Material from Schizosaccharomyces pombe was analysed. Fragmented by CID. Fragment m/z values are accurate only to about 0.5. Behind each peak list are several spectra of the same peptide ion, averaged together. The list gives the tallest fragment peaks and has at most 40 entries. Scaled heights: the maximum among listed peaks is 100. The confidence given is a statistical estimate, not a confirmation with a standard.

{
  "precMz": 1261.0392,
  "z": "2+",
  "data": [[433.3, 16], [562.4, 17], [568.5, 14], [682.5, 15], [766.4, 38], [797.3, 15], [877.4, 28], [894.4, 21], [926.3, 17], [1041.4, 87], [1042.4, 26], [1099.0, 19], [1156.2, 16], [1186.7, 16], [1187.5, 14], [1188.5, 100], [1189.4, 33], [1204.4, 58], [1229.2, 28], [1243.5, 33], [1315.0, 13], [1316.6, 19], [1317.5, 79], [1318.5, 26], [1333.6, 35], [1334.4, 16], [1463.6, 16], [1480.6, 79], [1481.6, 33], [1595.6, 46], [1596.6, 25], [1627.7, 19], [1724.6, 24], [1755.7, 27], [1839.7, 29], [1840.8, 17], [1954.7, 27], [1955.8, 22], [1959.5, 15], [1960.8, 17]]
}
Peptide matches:
1. NPIELDDEDYEFM[Oxidation]QGFESAAGK (confidence 99%)
From protein: Probable mannosyl-oligosaccharide glucosidase (SPAC6G10.09, O14255); Order not shown by the fragments: N1-I3, E4-L5, F12-M13, G15-F16, S18-K22
Fragment assignments:
1188.5: y11
1041.4: y10 or b9
1317.5: y12
1480.6: y13
1204.4: b10
1595.6: y14
766.4: y8
1333.6: b11
1189.4: y11 M+1
1481.6: y13 M+1
1839.7: y16
877.4: y9-NH3
1755.7: b14
1954.7: y17
1318.5: y12 M+1
1596.6: y14 M+1
1724.6: y15
1955.8: y17 M+1
894.4: y9
1627.7: b13
1099.0: y19^2
1840.8: y16 M+1
562.4: y6
926.3: b8
1463.6: y13-NH3 or b12-NH3
433.3: y5
1334.4: b11 M+1
797.3: b7
682.5: b6